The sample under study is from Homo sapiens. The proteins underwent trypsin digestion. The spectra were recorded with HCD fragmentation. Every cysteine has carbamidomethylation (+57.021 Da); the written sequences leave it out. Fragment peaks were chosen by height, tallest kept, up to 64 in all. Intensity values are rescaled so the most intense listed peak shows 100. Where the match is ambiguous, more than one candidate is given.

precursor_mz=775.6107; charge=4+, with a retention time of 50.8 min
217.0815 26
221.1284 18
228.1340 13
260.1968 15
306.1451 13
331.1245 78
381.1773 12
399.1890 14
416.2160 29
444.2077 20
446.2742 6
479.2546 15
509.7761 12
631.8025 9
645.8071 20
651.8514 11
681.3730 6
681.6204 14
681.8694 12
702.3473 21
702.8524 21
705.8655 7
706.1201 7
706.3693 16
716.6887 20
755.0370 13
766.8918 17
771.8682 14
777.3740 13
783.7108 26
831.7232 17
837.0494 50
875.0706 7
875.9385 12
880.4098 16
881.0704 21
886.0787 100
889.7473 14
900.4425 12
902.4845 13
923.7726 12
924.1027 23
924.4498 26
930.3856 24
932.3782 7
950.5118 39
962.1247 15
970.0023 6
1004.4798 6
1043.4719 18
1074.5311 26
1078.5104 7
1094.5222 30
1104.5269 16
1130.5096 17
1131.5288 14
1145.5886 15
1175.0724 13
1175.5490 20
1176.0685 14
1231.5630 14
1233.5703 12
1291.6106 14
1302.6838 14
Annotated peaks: 886.0787 (y22^3), 331.1245 (b3), 837.0494 (y21^3), 416.2160 (a4), 1074.5311 (y18^2), 783.7108 (y20^3), 217.0815 (b2), 930.3856 (y7), 924.1027 (y23^3 iso1), 716.6887 (y18^3), 444.2077 (b4), 1043.4719 (y8), 831.7232 (b21^3), 1130.5096 (y9), 1131.5288 (y19^2), 1231.5630 (y10), 771.8682 (y13^2), 228.1340 (internal NI), 1175.0724 (y20^2), 900.4425 (y15^2), 923.7726 (y23^3)
Shortlist:
1) TN(deam)NIFCSNPNHRTPTLTSIYCRGCSK, probability 0.90
2) TNN(deam)IFCSNPNHRTPTLTSIYCRGCSK, probability 0.05
Localization is not certain.
Intensity explained: 48%
Cleavages seen: 14 of 25
Precursor neutral mass: 3098.414 Da
Residues whose order the peaks leave open: T1-N2, P9-H11, R12-T13, P14-L16, Y20-C21, R22-K26